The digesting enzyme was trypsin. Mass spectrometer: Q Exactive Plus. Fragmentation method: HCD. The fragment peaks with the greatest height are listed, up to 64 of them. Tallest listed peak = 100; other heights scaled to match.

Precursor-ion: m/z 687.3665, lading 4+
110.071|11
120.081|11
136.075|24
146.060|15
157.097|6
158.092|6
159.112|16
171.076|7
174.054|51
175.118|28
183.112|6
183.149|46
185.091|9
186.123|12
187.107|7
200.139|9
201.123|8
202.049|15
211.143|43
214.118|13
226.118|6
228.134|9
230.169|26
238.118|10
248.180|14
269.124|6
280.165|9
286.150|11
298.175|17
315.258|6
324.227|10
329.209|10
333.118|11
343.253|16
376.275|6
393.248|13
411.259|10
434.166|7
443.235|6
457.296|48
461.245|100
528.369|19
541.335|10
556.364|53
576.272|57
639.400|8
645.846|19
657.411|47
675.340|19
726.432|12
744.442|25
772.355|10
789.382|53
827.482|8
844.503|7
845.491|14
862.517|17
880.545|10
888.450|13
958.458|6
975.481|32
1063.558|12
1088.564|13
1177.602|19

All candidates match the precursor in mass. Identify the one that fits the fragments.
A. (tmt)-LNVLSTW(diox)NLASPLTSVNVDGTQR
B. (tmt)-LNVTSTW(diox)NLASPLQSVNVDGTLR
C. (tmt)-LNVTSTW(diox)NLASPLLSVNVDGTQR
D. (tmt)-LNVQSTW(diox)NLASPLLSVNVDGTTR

C. Count of matched b and y ions: 10 for A, 10 for B, 16 for C and 4 for D.

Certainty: 0.90
What each peak is: 157.10 is int. SP-CO, 158.09 is y1-NH3, 159.11 is int. SV-CO, 175.12 is y1, 183.11 is int. VT-H2O, 183.15 is int. PL-CO, 185.09 is int. SP, 186.12 is int. NV-CO, 187.11 is int. SV, 200.14 is int. NL-CO, 201.12 is int. VT, 211.14 is int. PL, 214.12 is int. NV, 228.13 is int. NL, 230.17 is cleaved tag, 280.17 is int. SPL-H2O, 286.15 is y2-NH3, 298.18 is int. SPL, 315.26 is a1, 324.23 is int. PLL, 333.12 is int. W(diox)N, 343.25 is b1, 411.26 is int. SPLL, 434.17 is int. TW(diox)N, 443.24 is y4-H2O, 457.30 is b2, 461.25 is y4, 528.37 is a3, 556.36 is b3, 576.27 is y5, 639.40 is b4-H2O, 657.41 is b4, 675.34 is y6, 726.43 is b5-H2O, 744.44 is b5, 772.36 is y7-NH3, 789.38 is y7, 827.48 is b6-H2O, 845.49 is b6, 888.45 is y8, 958.46 is y9-NH3, 975.48 is y9, 1063.56 is b7, 1088.56 is y10, 1177.60 is b8